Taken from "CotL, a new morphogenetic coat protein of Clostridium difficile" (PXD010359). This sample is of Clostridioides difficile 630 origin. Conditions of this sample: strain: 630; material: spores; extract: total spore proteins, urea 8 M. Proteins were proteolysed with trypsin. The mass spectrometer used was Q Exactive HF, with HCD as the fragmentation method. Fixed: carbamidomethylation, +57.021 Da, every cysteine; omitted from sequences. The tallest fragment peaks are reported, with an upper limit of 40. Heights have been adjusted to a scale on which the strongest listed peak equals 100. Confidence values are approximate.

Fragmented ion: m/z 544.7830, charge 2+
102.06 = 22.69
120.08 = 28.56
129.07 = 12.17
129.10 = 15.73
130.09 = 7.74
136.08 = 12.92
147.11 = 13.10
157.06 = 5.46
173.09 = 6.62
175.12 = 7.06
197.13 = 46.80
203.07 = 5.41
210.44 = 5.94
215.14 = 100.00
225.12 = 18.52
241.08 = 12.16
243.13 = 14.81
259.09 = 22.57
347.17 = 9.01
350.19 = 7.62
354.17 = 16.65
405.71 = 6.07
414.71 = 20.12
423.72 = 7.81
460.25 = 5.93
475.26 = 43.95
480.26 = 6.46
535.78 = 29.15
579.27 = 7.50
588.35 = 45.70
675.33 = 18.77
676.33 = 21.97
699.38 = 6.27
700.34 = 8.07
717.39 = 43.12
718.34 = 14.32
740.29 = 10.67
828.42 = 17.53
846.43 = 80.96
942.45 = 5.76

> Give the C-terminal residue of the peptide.
It is lysine (K).

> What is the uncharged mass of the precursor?
1087.551 Da = 2 × (m/z − 1.00728).

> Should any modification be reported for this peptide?
Modifications to report: none.

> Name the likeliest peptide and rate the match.
EIEELGRDK [very strong, 99%]

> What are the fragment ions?
a1 102.06
y1-H2O 129.10
y1-NH3 130.09
y1 147.11
a2 215.14
b2-H2O 225.12
internal EE-H2O 241.08
b2 243.13
internal EE 259.09
y6-H2O(2+) 350.19
b3-H2O 354.17
y7-H2O(2+) 414.71
y7(2+) 423.72
y4 475.26
y8(2+) 480.26
parent-H2O(2+) 535.78
y5 588.35
y6-H2O 699.38
y6 717.39
y7-H2O 828.42
y7 846.43
b8 942.45

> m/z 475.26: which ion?
Assignment for m/z 475.26: y4, i.e. the last 4 residues (GRDK), charge 1+.